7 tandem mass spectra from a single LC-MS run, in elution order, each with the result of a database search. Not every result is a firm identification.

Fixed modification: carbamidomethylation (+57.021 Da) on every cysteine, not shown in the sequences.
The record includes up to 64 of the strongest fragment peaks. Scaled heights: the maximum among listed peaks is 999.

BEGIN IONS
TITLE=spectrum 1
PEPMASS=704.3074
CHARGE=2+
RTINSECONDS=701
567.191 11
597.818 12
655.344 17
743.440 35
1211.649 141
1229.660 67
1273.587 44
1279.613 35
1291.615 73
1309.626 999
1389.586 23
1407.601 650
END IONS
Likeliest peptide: S(+79.97)SRSS(+79.97)PELTRK 15% / SS(+79.97)RSS(+79.97)PELTRK 15% / SSRS(+79.97)S(+79.97)PELTRK 15%
Observed mass: 1406.600 Da
Matched peaks (first sequence):
y6	743.44
b5-98	567.19
precursor	1407.60

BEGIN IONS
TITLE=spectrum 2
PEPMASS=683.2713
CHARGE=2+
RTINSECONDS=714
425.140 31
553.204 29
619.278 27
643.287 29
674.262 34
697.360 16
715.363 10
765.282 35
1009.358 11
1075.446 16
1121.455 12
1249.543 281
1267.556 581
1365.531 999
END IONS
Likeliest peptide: HGDDQPDS(+79.97)SSLK 30% / HGDDQPDSS(+79.97)SLK 30% / HGDDQPDSSS(+79.97)LK 25%
Observed mass: 1364.528 Da
Matched peaks (first sequence):
b4	425.14
b5 +Q	553.20
b7 +PD	765.28
y7-98	715.36
b11-98	1121.46
precursor-18^2+	674.26
precursor	1365.53

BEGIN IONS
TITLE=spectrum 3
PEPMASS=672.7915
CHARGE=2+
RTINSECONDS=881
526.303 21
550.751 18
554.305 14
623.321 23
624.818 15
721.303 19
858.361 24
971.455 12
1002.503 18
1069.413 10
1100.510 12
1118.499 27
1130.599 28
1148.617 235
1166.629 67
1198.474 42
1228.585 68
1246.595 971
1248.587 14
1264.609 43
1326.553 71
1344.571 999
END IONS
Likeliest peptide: RS(+79.97)LTNS(+79.97)HLEK 55% / RSLT(+79.97)NS(+79.97)HLEK 30%
Observed mass: 1343.568 Da
Matched peaks (first sequence):
y4	526.30
b8	1069.41
b9 +E	1198.47
b5-98	554.31
b6-98	721.30
b7-98	858.36
b8-98	971.46
b9-98	1100.51
b9-98^2+	550.75
precursor	1344.57

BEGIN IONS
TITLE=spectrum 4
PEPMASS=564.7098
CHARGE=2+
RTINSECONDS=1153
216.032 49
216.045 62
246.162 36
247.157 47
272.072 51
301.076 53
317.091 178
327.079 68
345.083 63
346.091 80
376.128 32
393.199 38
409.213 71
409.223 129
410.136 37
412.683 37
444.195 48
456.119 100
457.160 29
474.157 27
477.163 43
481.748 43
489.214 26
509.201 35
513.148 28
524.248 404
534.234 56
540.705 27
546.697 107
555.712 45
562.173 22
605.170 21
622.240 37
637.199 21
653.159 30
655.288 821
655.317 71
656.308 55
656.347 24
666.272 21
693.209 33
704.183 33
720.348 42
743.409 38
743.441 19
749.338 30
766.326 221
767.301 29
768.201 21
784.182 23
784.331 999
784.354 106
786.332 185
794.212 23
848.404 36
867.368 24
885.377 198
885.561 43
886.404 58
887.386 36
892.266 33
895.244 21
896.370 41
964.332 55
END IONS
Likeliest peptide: Y(+79.97)TEMDYAR 99%
Bonds covered: 5 of 7
Observed mass: 1127.405 Da
Matched peaks:
y3 +YAR	409.22
y4 +D	524.25
y5 +M	655.29
y6 +E	784.33
y7 +T	885.38
b2 +Y(+79.97)T	345.08
b4 +EM	605.17
y6-18	766.33
y6-17	767.30
y7-18	867.37
b2-18	327.08
b3-18	456.12
a1	216.05
a2	317.09
int(MDY)	410.14
int(TEMD)	477.16

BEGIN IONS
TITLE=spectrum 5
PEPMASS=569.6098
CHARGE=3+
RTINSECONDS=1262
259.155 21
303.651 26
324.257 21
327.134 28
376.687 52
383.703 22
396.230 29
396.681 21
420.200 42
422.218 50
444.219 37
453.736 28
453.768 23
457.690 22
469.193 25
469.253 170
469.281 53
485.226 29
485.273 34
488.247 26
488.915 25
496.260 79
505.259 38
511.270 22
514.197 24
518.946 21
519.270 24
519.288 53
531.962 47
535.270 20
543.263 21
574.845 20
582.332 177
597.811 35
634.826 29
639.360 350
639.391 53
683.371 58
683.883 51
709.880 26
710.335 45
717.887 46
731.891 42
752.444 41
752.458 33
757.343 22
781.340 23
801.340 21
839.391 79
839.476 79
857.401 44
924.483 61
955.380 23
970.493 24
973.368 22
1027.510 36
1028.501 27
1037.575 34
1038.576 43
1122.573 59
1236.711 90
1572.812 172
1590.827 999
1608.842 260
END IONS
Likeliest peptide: SSS(+79.97)EAKPTSLGLAGGHK 65% / S(+79.97)SSEAKPTSLGLAGGHK 25% / SS(+79.97)SEAKPTSLGLAGGHK 10%
Observed mass: 1705.808 Da
Matched peaks (first sequence):
y5	469.25
y6 +L	582.33
y7 +G	639.36
y8 +L	752.44
y9 +S	839.48
y11 +PT	1037.58
y11^2+	519.29
y13 +AK	1236.71
b9	955.38
y15-98^2+	717.89
b9-98	857.40
b9-18^2+	469.19
b10-98	970.49
b11-98	1027.51
b14-98^2+	634.83
y11 isotope	1038.58

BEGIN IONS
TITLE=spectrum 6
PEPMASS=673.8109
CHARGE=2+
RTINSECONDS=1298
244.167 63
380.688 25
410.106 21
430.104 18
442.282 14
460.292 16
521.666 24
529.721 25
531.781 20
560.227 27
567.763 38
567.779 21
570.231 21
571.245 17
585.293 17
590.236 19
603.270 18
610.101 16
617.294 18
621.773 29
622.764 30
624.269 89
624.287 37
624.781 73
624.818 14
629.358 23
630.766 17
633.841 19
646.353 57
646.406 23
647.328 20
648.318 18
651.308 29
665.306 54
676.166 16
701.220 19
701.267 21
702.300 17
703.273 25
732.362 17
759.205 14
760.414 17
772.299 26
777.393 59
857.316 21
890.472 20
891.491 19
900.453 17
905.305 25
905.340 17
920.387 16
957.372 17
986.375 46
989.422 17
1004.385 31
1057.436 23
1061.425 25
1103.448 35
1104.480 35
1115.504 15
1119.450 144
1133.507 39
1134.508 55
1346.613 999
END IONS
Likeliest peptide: VKGEY(+79.97)DMTVPK 99%
Bonds covered: 5 of 10
Observed mass: 1345.607 Da
Matched peaks:
y2 +PK	244.17
y9	1119.45
y9^2+	560.23
y10^2+ +K	624.27
b6	772.30
b8 +MT	1004.39
b9 +V	1103.45
b8-18	986.38
precursor-98^2+	624.82
precursor	1346.61

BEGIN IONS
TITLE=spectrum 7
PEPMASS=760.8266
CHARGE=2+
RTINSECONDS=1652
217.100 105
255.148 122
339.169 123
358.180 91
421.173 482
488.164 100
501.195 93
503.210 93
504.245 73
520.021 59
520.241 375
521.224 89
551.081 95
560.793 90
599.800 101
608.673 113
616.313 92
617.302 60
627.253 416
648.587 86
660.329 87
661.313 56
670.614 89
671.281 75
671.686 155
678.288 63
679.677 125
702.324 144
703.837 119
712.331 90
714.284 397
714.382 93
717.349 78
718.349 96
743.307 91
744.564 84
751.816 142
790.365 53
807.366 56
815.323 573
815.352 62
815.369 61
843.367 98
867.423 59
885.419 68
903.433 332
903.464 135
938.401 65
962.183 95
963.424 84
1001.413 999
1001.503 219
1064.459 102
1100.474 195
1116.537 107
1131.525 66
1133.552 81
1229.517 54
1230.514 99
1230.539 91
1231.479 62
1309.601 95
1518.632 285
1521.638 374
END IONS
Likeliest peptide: YQEVWTSSTS(+79.97)PR 85% / YQEVWTSST(+79.97)SPR 5%
Bonds covered: 6 of 11
Observed mass: 1519.639 Da
Matched peaks (first sequence):
y5	627.25
y6 +S	714.28
y7 +T	815.32
y8 +W	1001.41
y9 +V	1100.47
y10 +E	1229.52
b3 +YQE	421.17
b4 +V	520.24
b6 +WT	807.37
y2-17	255.15
y6-98	616.31
y7-98	717.35
y8-98	903.43
y10-98	1131.53
b4-17	503.21
b8-18	963.42
b9-18	1064.46
b10-18	1231.48
precursor-18^2+	751.82

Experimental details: The sample was sourced from Homo sapiens. Sample conditions: strain: HEK293T; material: cell lysate; extract: TiO2 phosphopeptide enrichment. Cleavage enzyme: trypsin.